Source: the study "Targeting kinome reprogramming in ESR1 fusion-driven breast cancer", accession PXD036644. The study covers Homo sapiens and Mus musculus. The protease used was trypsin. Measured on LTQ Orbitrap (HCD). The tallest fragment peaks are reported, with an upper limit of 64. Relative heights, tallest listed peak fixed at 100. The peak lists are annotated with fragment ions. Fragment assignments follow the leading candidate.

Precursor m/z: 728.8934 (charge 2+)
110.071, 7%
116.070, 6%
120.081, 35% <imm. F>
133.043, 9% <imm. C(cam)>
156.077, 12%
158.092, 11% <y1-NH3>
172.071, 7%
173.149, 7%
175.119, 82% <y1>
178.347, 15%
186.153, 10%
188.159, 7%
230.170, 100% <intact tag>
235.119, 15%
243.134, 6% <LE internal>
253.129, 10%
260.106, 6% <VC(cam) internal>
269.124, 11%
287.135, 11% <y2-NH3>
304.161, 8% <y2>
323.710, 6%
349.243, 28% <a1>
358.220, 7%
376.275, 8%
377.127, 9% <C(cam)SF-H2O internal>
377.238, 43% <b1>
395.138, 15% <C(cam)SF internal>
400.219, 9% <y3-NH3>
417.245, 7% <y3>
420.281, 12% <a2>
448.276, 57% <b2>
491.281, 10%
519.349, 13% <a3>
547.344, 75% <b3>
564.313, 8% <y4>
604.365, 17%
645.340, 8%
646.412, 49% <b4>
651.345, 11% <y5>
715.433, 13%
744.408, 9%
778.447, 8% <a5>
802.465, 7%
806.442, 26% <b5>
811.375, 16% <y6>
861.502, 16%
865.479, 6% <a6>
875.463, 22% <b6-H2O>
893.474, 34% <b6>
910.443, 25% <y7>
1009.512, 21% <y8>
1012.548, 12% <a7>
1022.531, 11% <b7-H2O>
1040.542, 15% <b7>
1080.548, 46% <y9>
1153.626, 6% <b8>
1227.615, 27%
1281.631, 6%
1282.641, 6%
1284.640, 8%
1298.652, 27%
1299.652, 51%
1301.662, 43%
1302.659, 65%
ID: (tmt)-FAVVC(cam)SFLER (0.99)
Formula: C64[13C]4H106N15[15N]O17S; Calculated mass: 1455.7747 Da; Error: -1.7 ppm; Share of listed intensity explained: 66%; Cleavages seen: 9 of 9; Residues the ladder does not order: none